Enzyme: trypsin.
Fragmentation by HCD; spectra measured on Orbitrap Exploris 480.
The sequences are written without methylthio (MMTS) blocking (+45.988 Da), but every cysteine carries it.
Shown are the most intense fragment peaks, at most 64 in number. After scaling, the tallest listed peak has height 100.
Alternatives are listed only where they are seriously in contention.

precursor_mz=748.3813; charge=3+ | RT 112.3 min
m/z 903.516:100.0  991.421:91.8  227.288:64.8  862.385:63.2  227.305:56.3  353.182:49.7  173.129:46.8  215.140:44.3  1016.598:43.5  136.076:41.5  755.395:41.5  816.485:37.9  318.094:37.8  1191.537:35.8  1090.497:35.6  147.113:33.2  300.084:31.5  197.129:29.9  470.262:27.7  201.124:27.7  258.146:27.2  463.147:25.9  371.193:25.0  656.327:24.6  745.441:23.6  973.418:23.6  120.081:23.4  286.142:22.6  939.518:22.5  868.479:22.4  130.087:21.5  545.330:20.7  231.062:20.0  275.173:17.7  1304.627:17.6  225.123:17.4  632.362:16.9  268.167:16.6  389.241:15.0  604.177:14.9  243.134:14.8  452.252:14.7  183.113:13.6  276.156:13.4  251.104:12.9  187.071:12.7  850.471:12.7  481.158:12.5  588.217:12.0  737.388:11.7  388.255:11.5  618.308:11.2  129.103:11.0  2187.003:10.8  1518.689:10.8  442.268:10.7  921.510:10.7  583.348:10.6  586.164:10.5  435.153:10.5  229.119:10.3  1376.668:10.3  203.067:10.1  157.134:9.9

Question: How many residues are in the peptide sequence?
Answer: 20 residues in total.

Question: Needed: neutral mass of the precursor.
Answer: Applying (m/z − 1.00728) × 3 yields 2242.122 Da.

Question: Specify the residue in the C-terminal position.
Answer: Lysine [K].

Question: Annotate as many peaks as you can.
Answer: 129.103 is y1-H2O, 130.087 is y1-NH3, 147.113 is y1, 173.129 is int. TV-CO, 183.113 is int. TV-H2O, 187.071 is int. GE, 201.124 is int. TV, 203.067 is int. DD-CO, 215.140 is a2, 225.123 is b2-H2O, 229.119 is int. EV, 231.062 is int. DD, 243.134 is b2, 258.146 is y2-NH3, 275.173 is y2, 286.142 is int. VGE, 353.182 is b3-H2O, 371.193 is b3, 388.255 is y3, 442.268 is a4, 452.252 is b4-H2O, 470.262 is b4, 618.308 is y5, 656.327 is b6, 737.388 is b7-H2O, 755.395 is b7, 850.471 is b8-H2O, 862.385 is y7, 868.479 is b8, 921.510 is b9-H2O, 939.518 is b9, 973.418 is y8-H2O, 991.421 is y8, 1090.497 is y9, 1191.537 is y10, 1304.627 is y11

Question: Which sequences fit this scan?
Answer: EIQVGEVIAITVEDEDDIQK
How sure: firm, 99%

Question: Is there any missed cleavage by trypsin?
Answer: There are none.

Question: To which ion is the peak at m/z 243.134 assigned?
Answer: m/z 243.134, ion b2, the first 2 residues (EI), charge 1+.